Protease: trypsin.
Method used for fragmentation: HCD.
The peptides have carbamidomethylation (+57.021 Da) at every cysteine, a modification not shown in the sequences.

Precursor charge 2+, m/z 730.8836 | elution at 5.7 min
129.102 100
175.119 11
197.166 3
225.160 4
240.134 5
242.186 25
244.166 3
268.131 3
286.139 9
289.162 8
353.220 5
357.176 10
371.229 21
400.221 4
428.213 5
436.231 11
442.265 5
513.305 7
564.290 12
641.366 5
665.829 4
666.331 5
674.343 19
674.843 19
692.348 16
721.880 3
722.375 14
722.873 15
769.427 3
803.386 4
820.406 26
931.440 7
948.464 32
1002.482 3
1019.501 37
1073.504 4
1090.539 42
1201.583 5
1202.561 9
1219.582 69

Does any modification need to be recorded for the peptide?
No, nothing to report.

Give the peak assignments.
y1 +R: 175.119
y2 +N: 289.162
y3 +F: 436.231
y4 +Q: 564.290
y5 +Q: 692.348
y6 +Q: 820.406
y7 +Q: 948.464
y8 +A: 1019.501
y9 +A: 1090.539
y10 +E: 1219.582
y11(2+) +K: 674.343
b2 +LK: 242.186
b3 +E: 371.229
b4 +A: 442.265
b5 +A: 513.305
b6 +Q: 641.366
b7 +Q: 769.427
y6-17: 803.386
y7-17: 931.440
y8-17: 1002.482
y9-17: 1073.504
y10-17: 1202.561
y11-17(2+): 665.829
b2-17: 225.160
b3-18: 353.220
prec-18(2+): 721.880
prec-17(2+): 722.375
int KEAA: 400.221
y11-17(2+) isotope: 666.331
y11(2+) isotope: 674.843
prec-17(2+) isotope: 722.873

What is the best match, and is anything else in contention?
LKEAAQQQQFNR
Assignment confidence: 0.99

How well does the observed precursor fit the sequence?
Calculated m/z 730.8839 implies an error of -0.4 ppm.